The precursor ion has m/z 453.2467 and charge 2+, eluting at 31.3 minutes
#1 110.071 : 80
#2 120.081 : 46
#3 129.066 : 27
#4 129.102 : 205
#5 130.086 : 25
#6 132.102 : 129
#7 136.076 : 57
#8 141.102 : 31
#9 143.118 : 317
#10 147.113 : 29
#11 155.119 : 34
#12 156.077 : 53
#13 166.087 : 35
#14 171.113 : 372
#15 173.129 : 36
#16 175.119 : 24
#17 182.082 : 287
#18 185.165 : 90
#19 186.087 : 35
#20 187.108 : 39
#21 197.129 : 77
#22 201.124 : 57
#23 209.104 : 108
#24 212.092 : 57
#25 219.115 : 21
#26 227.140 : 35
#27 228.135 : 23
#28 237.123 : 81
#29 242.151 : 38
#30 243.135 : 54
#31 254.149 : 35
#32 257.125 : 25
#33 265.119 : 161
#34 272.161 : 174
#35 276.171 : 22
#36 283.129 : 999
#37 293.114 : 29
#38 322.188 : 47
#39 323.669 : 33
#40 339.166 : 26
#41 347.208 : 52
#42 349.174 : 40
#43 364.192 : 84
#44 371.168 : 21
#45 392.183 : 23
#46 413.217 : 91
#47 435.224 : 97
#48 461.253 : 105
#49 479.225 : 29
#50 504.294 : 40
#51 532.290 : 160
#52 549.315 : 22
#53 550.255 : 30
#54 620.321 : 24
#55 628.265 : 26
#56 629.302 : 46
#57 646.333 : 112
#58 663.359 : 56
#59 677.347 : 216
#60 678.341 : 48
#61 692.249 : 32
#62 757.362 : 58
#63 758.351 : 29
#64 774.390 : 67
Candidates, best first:
1. KFAGGANQI | 0.99
Modifications: none; Theoretical neutral mass: 904.4767 Da; Precursor mass error: +2.4 ppm; Share of listed intensity explained: 17%; From protein: Amine oxidase [flavin-containing] (mao, Q6NSN2); Species: Danio rerio; Neutral mass: 904.479 Da; Cleavage: one end was not made by the enzyme; Order not shown by the fragments: K1-F2
Matched peaks: 120.08 = Imm-F; 132.10 = y1; 242.15 = y2-H2O; 243.14 = y2-NH3; 276.17 = b2; 323.67 = b7^2; 347.21 = b3; 461.25 = b5; 504.29 = a6; 532.29 = b6; 629.30 = b7-NH3; 646.33 = b7; 757.36 = b8-NH3; 774.39 = b8

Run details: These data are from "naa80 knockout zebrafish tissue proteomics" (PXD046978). Sample: Danio rerio. Zebrafish carrying CRISPR knockout alleles of naa80, the actin N-terminal acetyltransferase, were used to test whether Naa80 acetylates actins in vivo. Skeletal muscle, heart and gut from wild-type, heterozygous and homozygous (two allele) adult fish were analysed by shotgun proteomics to read actin N-terminal acetylation status. Recorded for this sample: material: gut; genotype: wild type. The protease used was trypsin. Acquired on Orbitrap Exploris 480 with HCD.